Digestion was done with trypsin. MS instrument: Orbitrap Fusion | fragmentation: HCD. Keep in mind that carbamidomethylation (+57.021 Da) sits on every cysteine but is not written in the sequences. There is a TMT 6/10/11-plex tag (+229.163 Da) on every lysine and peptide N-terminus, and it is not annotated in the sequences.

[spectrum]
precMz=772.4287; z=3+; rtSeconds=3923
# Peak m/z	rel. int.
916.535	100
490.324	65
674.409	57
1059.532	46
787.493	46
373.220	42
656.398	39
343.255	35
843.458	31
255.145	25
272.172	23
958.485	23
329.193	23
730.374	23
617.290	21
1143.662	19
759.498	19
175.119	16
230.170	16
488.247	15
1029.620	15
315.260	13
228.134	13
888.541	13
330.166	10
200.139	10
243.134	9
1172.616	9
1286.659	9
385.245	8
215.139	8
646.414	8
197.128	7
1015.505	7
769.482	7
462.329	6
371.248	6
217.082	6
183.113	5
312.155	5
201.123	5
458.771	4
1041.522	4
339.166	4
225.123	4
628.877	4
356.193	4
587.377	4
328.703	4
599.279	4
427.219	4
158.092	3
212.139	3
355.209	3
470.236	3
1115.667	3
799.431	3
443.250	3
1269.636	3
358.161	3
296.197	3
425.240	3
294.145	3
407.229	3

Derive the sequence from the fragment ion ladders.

Since the precursor at m/z 772.4287 has charge 3+, its neutral mass is 2314.264 Da.

y series from the C-terminal end, starting value H2O + H+ (19.018):
y1 175.119: +156.101 = R
y2 272.172: +97.053 = P
y3 373.220: +101.048 = T
y4 488.247: +115.027 = D
y5 617.290: +129.043 = E
y6 730.374: +113.084 = L/I
y7 843.458: +113.084 = L/I
y8 958.485: +115.027 = D
y9 1059.532: +101.047 = T
y10 1172.616: +113.084 = L/I
y11 1286.659: +114.043 = N
Step from the final y ion to the whole peptide (MH+): 1028.61 = an open gap

b series from the N-terminal end, starting value H+ (1.007):
b1 343.255: +342.248 = L/I with the terminal +229.16
b2 490.324: +147.069 = F
b3 587.377: +97.053 = P
b4 674.409: +87.032 = S
b5 787.493: +113.084 = L/I
b6 916.535: +129.042 = E
b7 1029.620: +113.085 = L/I
b8 1143.662: +114.042 = N

The peptide in the match is IFPSLELNITDLLEDTPR, at 2314.262 Da by calculation. The steps do not tell L from I, so the letters chosen there are not shown by the ladders.

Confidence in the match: secure
Ions assigned: y(1)-NH3 at 158.09 | y(1) at 175.12 | int. SL-H2O at 183.11 | int. IT-H2O at 197.13 | int. LN-CO at 200.14 | int. SL at 201.12 | int. IT at 215.14 | int. TD at 217.08 | int. LE-H2O at 225.12 | int. LN at 228.13 | cleaved tag at 230.17 | int. LE at 243.13 | y(2)-NH3 at 255.15 | y(2) at 272.17 | int. SLE-H2O at 312.16 | a(1) at 315.26 | int. SLE at 330.17 | b(1) at 343.26 | y(3)-H2O at 355.21 | y(3)-NH3 at 356.19 | int. LED at 358.16 | y(3) at 373.22 | int. PSLE at 427.22 | int. SLEL at 443.25 | a(2) at 462.33 | y(4)-H2O at 470.24 | y(4) at 488.25 | b(2) at 490.32 | b(3) at 587.38 | y(5)-H2O at 599.28 | y(5) at 617.29 | a(4) at 646.41 | b(4)-H2O at 656.40 | b(4) at 674.41 | y(6) at 730.37 | a(5) at 759.50 | b(5)-H2O at 769.48 | b(5) at 787.49 | y(7) at 843.46 | a(6) at 888.54 | b(6) at 916.54 | y(8) at 958.49 | b(7) at 1029.62 | y(9)-H2O at 1041.52 | y(9) at 1059.53 | a(8) at 1115.67 | b(8) at 1143.66 | y(10) at 1172.62 | y(11)-NH3 at 1269.64 | y(11) at 1286.66